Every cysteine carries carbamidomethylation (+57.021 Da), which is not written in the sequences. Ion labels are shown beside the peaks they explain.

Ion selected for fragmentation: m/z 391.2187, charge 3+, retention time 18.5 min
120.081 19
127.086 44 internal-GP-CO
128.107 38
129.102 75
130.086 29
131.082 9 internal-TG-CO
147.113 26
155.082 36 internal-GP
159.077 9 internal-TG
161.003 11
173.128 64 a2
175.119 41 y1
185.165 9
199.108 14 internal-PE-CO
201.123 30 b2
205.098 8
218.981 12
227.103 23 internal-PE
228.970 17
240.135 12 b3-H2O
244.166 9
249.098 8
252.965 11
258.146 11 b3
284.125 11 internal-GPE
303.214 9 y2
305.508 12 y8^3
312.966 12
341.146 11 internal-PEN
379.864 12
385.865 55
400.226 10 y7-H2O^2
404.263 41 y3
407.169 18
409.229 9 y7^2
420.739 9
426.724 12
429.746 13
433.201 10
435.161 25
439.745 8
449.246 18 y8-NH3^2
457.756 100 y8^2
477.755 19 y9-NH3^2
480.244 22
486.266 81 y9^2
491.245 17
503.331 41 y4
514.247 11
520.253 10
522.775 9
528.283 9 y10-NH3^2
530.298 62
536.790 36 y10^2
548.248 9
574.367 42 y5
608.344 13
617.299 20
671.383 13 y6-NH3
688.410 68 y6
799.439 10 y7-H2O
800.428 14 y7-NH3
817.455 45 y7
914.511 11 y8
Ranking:
#1 VTGPENAVTKR (0.99)
PTMs: none
Calculated mass: 1170.6357 Da
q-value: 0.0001
Neutral mass: 1170.634 Da

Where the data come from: Sample conditions: organism: Metallosphaera javensis; material: whole cells; treatment: none (host monoculture). The peptides result from digestion with trypsin. MS2 spectra: HCD, acquired on Orbitrap Exploris 480.